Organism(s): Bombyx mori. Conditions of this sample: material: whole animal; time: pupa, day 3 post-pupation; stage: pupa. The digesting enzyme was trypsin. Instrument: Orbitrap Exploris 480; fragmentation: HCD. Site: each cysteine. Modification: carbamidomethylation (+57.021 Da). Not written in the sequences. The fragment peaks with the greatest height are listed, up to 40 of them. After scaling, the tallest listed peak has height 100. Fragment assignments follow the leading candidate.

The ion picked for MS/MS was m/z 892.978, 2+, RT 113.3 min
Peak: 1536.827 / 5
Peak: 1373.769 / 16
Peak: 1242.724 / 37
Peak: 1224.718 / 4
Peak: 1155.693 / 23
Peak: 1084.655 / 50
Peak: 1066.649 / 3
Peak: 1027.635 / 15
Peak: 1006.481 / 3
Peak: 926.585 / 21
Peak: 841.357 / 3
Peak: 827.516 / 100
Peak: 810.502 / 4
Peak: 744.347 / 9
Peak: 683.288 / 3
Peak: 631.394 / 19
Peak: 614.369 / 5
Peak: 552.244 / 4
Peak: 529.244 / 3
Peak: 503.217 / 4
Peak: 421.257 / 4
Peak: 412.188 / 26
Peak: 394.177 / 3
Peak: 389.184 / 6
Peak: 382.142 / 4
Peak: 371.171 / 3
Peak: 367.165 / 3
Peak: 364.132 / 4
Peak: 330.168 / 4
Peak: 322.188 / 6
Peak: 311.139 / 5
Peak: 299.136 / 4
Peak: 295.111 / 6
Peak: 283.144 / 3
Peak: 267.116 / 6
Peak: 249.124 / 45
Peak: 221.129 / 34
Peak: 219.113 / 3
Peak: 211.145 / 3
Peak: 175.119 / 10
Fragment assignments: y1 +R (175.119) | y2 +F (322.188) | y3 +V (421.257) | y5 +PI (631.394) | y7 +PV (827.516) | y8 +V (926.585) | y9 +T (1027.635) | y10 +G (1084.655) | y11 +A (1155.693) | y12 +S (1242.724) | y13 +M (1373.769) | y14 +Y (1536.827) | b2 +TF (249.124) | b3 +Y (412.188) | y5-NH3 (614.369) | y10-H2O (1066.649) | y12-H2O (1224.718) | b3-H2O (394.177) | b6-H2O (683.288) | b8-H2O (841.357) | a2 (221.129) | internal PI (211.145) | internal YM-CO (267.116) | internal FY-CO (283.144) | internal YM (295.111) | internal FY (311.139) | internal YMS-H2O (364.132) | internal YMS (382.142)
Top hit: TFYMSAGTVPVPIVFR (confident, 99%)
Matched intensity: 90%
Bond coverage: 12 of 15
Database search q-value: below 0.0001
From protein: Pyruvate dehydrogenase E1 component subunit beta (733134, A0A8R2GB13)
Protein positions: 129-144